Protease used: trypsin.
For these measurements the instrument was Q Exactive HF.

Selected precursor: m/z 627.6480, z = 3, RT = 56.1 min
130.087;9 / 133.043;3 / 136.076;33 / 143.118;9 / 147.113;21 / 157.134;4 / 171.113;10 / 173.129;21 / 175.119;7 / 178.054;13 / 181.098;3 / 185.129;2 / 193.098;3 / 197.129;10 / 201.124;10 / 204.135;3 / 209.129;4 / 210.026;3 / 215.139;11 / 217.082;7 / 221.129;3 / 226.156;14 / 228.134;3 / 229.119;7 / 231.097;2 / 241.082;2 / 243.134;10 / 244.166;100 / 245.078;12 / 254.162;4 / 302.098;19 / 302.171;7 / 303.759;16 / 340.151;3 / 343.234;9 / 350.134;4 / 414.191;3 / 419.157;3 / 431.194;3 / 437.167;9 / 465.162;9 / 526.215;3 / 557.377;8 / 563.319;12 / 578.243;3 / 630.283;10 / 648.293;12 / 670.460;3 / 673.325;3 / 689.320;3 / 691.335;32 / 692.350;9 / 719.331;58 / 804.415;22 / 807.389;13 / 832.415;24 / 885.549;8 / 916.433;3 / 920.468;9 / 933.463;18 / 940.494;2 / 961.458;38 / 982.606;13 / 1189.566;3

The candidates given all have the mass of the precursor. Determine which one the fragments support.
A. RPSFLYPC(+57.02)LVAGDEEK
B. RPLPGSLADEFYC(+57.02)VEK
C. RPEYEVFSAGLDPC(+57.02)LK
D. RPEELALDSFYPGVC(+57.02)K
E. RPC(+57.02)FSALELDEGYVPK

E. Matches (b and y ions) = 3 for A, 2 for B, 2 for C, 2 for D and 13 for E.

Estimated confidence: 0.99
Peak assignments: {"130.087": "y1-NH3", "133.043": "Imm-C(cam)", "136.076": "Imm-Y", "147.113": "y1", "157.134": "int AL-CO", "185.129": "int AL", "197.129": "int VP", "201.124": "int LD-CO", "215.139": "int LE-CO", "217.082": "int DE-CO", "226.156": "y2-H2O", "229.119": "int LD", "243.134": "int LE", "244.166": "y2", "245.078": "int DE", "254.162": "b2", "302.098": "int DEG", "343.234": "y3", "350.134": "int EGY", "414.191": "b3", "465.162": "int DEGY", "563.319": "y5", "630.283": "b5-H2O", "648.293": "b5", "691.335": "a6", "719.331": "b6", "804.415": "a7", "807.389": "y7", "832.415": "b7", "920.468": "y8", "933.463": "a8", "961.458": "b8", "1189.566": "b10"}